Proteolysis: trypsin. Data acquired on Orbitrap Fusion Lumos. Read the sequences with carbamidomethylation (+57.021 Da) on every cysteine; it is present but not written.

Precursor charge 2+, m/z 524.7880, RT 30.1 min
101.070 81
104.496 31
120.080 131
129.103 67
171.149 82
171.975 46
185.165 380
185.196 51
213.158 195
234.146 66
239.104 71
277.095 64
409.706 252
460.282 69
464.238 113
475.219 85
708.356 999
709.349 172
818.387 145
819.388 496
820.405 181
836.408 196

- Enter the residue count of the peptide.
  Residue count: 9.

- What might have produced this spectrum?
  VIQPFTESK
Confidence: 0.99

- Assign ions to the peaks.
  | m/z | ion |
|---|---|
| 234.15 | y2 |
| 464.24 | y4 |
| 708.36 | y6 |
| 836.41 | y7 |
| 213.16 | b2 |
| 129.10 | y1-H2O |
| 819.39 | y7-NH3 |
| 409.71 | y7-H2O(2+) |
| 185.17 | a2 |
| 475.22 | internal-PFTE |
| 101.07 | imm Q |
| 120.08 | imm F |

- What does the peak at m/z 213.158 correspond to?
  The annotation at m/z 213.158 is b2, which stands for the first 2 residues (VI), charge 1+.

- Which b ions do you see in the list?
  b2.